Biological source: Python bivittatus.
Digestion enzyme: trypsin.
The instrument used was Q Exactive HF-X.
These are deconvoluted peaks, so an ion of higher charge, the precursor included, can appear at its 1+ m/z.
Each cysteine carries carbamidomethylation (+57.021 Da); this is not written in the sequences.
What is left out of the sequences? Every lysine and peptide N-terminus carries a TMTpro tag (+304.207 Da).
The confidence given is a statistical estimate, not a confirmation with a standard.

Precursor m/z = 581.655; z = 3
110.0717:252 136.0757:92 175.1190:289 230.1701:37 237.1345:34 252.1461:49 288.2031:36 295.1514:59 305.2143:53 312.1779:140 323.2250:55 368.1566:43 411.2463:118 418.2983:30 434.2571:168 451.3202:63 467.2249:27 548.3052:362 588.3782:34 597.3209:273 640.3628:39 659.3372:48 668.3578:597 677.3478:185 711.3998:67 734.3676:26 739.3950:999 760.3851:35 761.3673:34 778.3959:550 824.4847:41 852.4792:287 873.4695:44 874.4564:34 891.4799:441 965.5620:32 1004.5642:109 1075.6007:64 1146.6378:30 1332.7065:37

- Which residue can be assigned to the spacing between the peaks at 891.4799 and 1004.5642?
  The step is 113.0843; leucine or isoleucine (L/I) has residue mass 113.0841 and matches it.

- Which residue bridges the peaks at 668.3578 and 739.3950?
  It works out to 71.0372, which fits alanine (A) (residue mass 71.0371).

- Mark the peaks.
  y1 175.1190
y2 312.1779
y3 411.2463
y4 548.3052
y5 677.3478
y6 778.3959
y7 891.4799
y8 1004.5642
y9 1075.6007
y10 1146.6378
b1 434.2571
b2 597.3209
b3 668.3578
b4 739.3950
b5 852.4792
b6 965.5620
b9 1332.7065
y2-NH3 295.1514
y5-H2O 659.3372
y6-H2O 760.3851
y6-NH3 761.3673
y7-H2O 873.4695
y7-NH3 874.4564
a3 640.3628
a4 711.3998
a5 824.4847
int HV 237.1345
int TEH 368.1566
int TEHV 467.2249
imm(H) 110.0717
imm(Y) 136.0757
intact tag 305.2143

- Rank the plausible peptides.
  EYAAILTEHVHR
Est. probability: 99%

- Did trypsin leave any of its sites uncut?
  It has none.

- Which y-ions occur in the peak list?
  y1, y2, y3, y4, y5, y6, y7, y8, y9 and y10.

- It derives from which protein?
  Catenin alpha-3-like (LOC103057501, A0A9F2KWL9), residues 48 to 59.